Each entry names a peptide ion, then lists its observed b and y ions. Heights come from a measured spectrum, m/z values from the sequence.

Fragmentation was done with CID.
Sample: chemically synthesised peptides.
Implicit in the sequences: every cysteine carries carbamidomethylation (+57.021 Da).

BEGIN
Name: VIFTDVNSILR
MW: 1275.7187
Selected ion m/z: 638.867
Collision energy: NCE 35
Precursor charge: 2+
           m/z    rel. int. %     annotation
--------------------------------------------
       532.790            100        y(9)^2+
      1064.573             97           y(9)
       917.505             38           y(8)
       816.457             31           y(7)
       602.362             27           y(5)
       701.430             23           y(6)
       213.160             20           b(2)
       576.303             16           b(5)
       488.319             11           y(4)
       360.228             10           b(3)
       675.371             10           b(6)
       288.203              9           y(2)
       461.276              8           b(4)
       401.287              6           y(3)
       589.332              6       y(10)^2+
       789.414              5           b(7)
      1102.614              5          b(10)
       989.530              4           b(9)
       876.446              2           b(8)
       459.256              1        y(8)^2+
END

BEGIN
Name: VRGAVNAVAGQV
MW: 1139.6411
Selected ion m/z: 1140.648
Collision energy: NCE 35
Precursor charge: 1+
           m/z    rel. int. %     annotation
--------------------------------------------
      1041.580            100          y(11)
      1023.569             10          b(11)
       895.511              6          b(10)
       597.347              3           b(6)
       838.489              3           b(9)
       483.304              2           b(5)
       668.384              2           b(7)
       767.452              2           b(8)
END

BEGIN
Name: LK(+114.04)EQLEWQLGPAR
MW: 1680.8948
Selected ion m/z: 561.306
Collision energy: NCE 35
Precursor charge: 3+
           m/z    rel. int. %     annotation
--------------------------------------------
       400.230            100           y(4)
       641.373             77           y(6)
       513.314             46           y(5)
       670.354             34       b(10)^2+
       585.301             31        b(8)^2+
       414.230             23        y(7)^2+
       343.209             20           y(3)
       521.272             18        b(7)^2+
       855.457             17           b(6)
       428.232             11        b(6)^2+
       726.414              7           b(5)
       613.330              6           b(4)
       827.452              6           y(7)
       356.229              4           b(2)
       243.140              3        b(3)^2+
       321.190              3        y(6)^2+
       478.751              3        y(8)^2+
       485.272              3           b(3)
      1041.536              3           b(7)
       535.293              2        y(9)^2+
       663.844              2       y(11)^2+
       754.399              2       b(12)^2+
       784.913              2       y(12)^2+
       257.161              1        y(5)^2+
       363.711              1        b(5)^2+
      1169.595              1           b(8)
END

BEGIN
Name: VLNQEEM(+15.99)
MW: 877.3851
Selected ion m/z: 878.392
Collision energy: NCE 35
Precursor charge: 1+
           m/z    rel. int. %     annotation
--------------------------------------------
       713.346            100           b(6)
       666.240             74           y(5)
       584.304             56           b(5)
       455.261             17           b(4)
       552.197             17           y(4)
       424.138              9           y(3)
       779.324              9           y(6)
       295.096              5           y(2)
       327.203              5           b(3)
END

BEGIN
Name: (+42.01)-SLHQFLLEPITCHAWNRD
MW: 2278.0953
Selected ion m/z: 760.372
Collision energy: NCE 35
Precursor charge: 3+
           m/z    rel. int. %     annotation
--------------------------------------------
       635.293            100       y(10)^2+
       886.433             51       y(14)^2+
       812.899             47       y(13)^2+
       661.305             46           y(5)
      1010.531             43           b(8)
       950.462             33       y(15)^2+
       655.320             32           b(5)
       508.251             24           b(4)
       590.268             21           y(4)
       530.225             20        y(8)^2+
       881.488             20           b(7)
      1059.443             19           y(8)
       699.815             18       y(11)^2+
       380.193             16           b(3)
       798.364             16           y(6)
       958.395             16           y(7)
       768.404             14           b(6)
       845.424             12       b(14)^2+
      1269.579             12          y(10)
      1018.992              9       y(16)^2+
       399.686              8        y(6)^2+
       404.189              8           y(3)
       441.248              8        b(7)^2+
       586.767              7        y(9)^2+
       938.464              7       b(15)^2+
      1073.536              7       b(17)^2+
      1220.667              7          b(10)
       479.701              6        y(7)^2+
       554.295              6        b(9)^2+
       809.906              5       b(13)^2+
       741.376              4       b(12)^2+
       384.706              3        b(6)^2+
      1172.527              3           y(9)
       243.134              2           b(2)
       290.146              2           y(2)
       295.638              2        y(4)^2+
       328.164              2        b(5)^2+
      1075.534              2       y(17)^2+
      1107.583              2           b(9)
       331.156              1        y(5)^2+
      1398.622              1          y(11)
      1511.706              1          y(12)
END

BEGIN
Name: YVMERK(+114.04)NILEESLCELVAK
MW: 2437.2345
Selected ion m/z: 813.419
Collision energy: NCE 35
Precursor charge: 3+
           m/z    rel. int. %     annotation
--------------------------------------------
       719.376            100           y(6)
       631.340             89        b(9)^2+
       760.382             87       b(11)^2+
      1111.053             87       b(17)^2+
      1088.559             86       y(17)^2+
      1177.577             84          y(10)
       803.898             76       b(12)^2+
       574.798             66        b(8)^2+
       919.492             65           y(8)
      1048.534             62           y(9)
       695.861             61       b(10)^2+
      1290.661             46          y(11)
       832.460             41           y(7)
      1061.519             41       b(16)^2+
       860.440             38       b(13)^2+
      1146.572             33       b(18)^2+
      1148.588             25           b(8)
       958.517             24       y(15)^2+
      1004.977             24       b(15)^2+
      1023.038             20       y(16)^2+
       940.456             19       b(14)^2+
       559.345             15           y(5)
       679.323             14           b(5)
       759.398             14       y(13)^2+
       430.302             13           y(4)
       317.218             12           y(3)
       702.376             11       y(12)^2+
       921.461             11           b(6)
       589.292             10       y(10)^2+
       645.834             10       y(11)^2+
       523.222              9           b(4)
       394.180              8           b(3)
       518.256              8        b(7)^2+
       880.467              8       y(14)^2+
      1261.672              8           b(9)
       263.139              7           b(2)
       416.733              7        y(7)^2+
      1035.504              7           b(7)
      1138.093              7       y(18)^2+
       340.165              4        b(5)^2+
       460.250              4        y(8)^2+
       360.191              2        y(6)^2+
       461.234              2        b(6)^2+
      1403.745              1          y(12)
END